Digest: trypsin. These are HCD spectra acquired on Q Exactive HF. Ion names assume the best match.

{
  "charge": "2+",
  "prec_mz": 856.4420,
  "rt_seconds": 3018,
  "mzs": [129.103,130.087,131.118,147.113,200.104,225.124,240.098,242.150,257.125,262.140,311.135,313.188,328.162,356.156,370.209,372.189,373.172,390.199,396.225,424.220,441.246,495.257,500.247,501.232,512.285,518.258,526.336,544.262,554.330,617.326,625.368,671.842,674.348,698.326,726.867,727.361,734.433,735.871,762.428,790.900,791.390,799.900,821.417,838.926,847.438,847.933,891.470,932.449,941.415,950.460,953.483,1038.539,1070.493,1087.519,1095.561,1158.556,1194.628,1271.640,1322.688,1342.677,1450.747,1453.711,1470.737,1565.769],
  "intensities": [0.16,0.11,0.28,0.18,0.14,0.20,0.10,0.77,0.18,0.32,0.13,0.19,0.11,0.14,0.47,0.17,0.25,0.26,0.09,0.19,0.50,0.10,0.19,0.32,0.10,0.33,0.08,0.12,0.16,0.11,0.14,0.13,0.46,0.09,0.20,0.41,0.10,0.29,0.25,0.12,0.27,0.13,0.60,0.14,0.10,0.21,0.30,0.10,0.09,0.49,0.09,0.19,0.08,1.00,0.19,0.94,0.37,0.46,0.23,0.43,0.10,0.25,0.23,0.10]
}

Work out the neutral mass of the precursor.
Neutral mass = 2 × (m/z − 1.00728) = 1710.869 Da.

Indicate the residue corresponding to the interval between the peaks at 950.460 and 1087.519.
The gap equals 137.059 and corresponds to histidine (H), which has a residue mass of 137.059.

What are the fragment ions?
y1-H2O at 129.103, y1-NH3 at 130.087, y1 at 147.113, internal QA at 200.104, b2-NH3 at 225.124, b2 at 242.150, internal QQ at 257.125, y2 at 262.140, internal QAL at 313.188, internal QQA at 328.162, b3 at 370.209, y3-H2O at 372.189, y3-NH3 at 373.172, y3 at 390.199, b4-NH3 at 424.220, b4 at 441.246, y4-H2O at 500.247, y4-NH3 at 501.232, y4 at 518.258, a5 at 526.336, y9++ at 544.262, b5 at 554.330, y5 at 617.326, b6 at 625.368, y12++ at 671.842, y6 at 674.348, y13-H2O++ at 726.867, y13-NH3++ at 727.361, a7 at 734.433, y13++ at 735.871, b7 at 762.428, y14-H2O++ at 790.900, y14-NH3++ at 791.390, y14++ at 799.900, y7 at 821.417, parent-H2O++ at 847.438, parent-NH3++ at 847.933, b8 at 891.470, y8-H2O at 932.449, y8 at 950.460, b9 at 1038.539, y9-NH3 at 1070.493, y9 at 1087.519, b10 at 1095.561, y10 at 1158.556, b11 at 1194.628, y11 at 1271.640, b12 at 1322.688, y12 at 1342.677, b13 at 1450.747, y13-NH3 at 1453.711, y13 at 1470.737, b14 at 1565.769

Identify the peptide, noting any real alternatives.
LQQALAHEFGVQQDK (confidence 99%)

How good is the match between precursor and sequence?
theoretical_mz=856.4417; error=+0.3 ppm.

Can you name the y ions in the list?
y1, y2, y3, y4, y5, y6, y7, y8, y9, y10, y11, y12, y13 and y14.